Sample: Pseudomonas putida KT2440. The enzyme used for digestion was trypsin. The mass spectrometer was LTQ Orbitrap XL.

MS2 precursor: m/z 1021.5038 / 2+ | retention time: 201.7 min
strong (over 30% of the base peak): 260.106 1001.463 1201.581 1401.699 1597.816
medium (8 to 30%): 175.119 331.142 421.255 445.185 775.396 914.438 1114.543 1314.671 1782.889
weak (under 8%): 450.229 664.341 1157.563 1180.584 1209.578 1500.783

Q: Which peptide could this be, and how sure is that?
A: MQANPVSISLSSYGADFVR
Posterior probability: 99%

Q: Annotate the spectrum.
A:
175.12  y1
260.11  b2
331.14  b3
421.26  y3
445.19  b4
664.34  y6
914.44  y8
1001.46  y9
1114.54  y10
1201.58  y11
1314.67  y12
1401.70  y13
1500.78  y14
1597.82  y15
1782.89  y17

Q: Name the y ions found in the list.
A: y1, y3, y6, y8, y9, y10, y11, y12, y13, y14, y15 and y17.

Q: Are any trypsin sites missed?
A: None.